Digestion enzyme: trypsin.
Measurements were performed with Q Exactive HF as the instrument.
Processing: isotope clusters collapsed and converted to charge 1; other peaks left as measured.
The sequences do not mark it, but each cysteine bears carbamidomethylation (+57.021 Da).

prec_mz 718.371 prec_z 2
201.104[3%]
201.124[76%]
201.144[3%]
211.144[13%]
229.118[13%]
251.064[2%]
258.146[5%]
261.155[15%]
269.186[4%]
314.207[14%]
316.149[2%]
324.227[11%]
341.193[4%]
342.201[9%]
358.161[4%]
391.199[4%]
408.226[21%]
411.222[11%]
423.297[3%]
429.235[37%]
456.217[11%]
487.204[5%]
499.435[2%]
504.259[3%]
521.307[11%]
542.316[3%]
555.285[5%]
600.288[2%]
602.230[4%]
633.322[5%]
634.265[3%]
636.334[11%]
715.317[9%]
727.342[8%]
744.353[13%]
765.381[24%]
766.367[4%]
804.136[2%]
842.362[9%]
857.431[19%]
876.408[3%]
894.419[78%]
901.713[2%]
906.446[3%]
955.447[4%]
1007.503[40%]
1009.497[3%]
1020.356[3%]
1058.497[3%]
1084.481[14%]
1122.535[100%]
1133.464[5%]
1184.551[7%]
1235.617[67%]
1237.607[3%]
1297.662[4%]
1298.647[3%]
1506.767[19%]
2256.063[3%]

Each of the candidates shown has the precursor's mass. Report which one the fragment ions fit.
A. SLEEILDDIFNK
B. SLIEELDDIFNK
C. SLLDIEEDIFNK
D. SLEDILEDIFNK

C

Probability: 99%
Fragment matches:
1122.535: y9+
894.419: y7+
201.124: b2+
1235.617: y10+
1007.503: y8+
429.235: b4+
765.381: y6+
408.226: y3+
261.155: y2+
314.207: b3+
229.118: internal LD
521.307: y4+
636.334: y5+
411.222: b4-H2O+
342.201: internal LLD
487.204: internal DIEE
358.161: internal DIE
391.199: y3-NH3+
542.316: b5+
876.408: y7-H2O+
504.259: y8++